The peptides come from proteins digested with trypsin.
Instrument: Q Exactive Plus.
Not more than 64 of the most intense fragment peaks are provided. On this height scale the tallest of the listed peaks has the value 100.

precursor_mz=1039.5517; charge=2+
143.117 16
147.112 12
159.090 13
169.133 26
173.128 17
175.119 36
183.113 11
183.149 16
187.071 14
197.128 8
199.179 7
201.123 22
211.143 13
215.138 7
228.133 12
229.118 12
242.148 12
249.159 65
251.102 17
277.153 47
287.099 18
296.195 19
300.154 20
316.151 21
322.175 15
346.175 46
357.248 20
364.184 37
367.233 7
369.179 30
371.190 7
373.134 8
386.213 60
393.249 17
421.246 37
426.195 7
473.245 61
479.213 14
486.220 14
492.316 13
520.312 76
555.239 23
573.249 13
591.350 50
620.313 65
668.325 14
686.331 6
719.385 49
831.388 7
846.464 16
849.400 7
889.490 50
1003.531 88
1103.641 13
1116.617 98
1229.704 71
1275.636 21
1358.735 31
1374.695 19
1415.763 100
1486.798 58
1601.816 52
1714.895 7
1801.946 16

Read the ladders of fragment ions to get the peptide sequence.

The precursor is at m/z 1039.5517, its charge is 2+, and its neutral mass is 2077.089 Da.

y series (read from the C-terminus; start 19.018, water plus a proton):
y1 175.119: +156.101 = R
y3 386.213: +211.094 = a mass that would fit N + P
y4 473.245: +87.032 = S
y5 620.313: +147.068 = F
y6 719.385: +99.072 = V
y8 889.490: +170.105 = a mass that would fit A + V, or G + L/I
y9 1003.531: +114.041 = N
y10 1116.617: +113.086 = L/I
y11 1229.704: +113.087 = L/I
y12 1358.735: +129.031 = E
y13 1415.763: +57.028 = G
y14 1486.798: +71.035 = A
y15 1601.816: +115.018 = D
y16 1714.895: +113.079 = L/I
y17 1801.946: +87.051 = S
From: last y ion; to: whole peptide (MH+); difference: 276.15 = a mass that would fit L/I + Y

The b ladder begins at 1.007 (a proton) and is read from the N-terminus:
b2 277.153: +276.146 = a mass that would fit L/I + Y
b3 364.184: +87.031 = S
b 849.400: +485.216 = residues not identified by this step

Sequence with mass gaps: [gap 276.146]SLDAGELLN[gap 170.105]VFS[gap 211.094]R. I and L are not distinguished.

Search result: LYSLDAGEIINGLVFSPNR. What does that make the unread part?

LY accounts for the 276.146 gap (calc. 276.147).
GL accounts for the 170.105 gap (calc. 170.106).
PN accounts for the 211.094 gap (calc. 211.096).
Total: 2077.084 Da calculated, 2077.089 Da from the precursor.

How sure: 0.99
Peak assignments:
int SL-CO: 173.128
y1: 175.119
int SL-H2O: 183.113
int DA: 187.071
int SL: 201.123
int IN: 228.133
int LD: 229.118
a2: 249.159
int YS: 251.102
b2: 277.153
int LDA: 300.154
int SLD: 316.151
b3-H2O: 346.175
b3: 364.184
int AGEI: 371.190
int DAGE: 373.134
y3: 386.213
y4: 473.245
int YSLD: 479.213
y5: 620.313
y6: 719.385
b8-H2O: 831.388
b8: 849.400
y8: 889.490
y9: 1003.531
y10: 1116.617
y11: 1229.704
y12: 1358.735
y13: 1415.763
y14: 1486.798
y15: 1601.816
y16: 1714.895
y17: 1801.946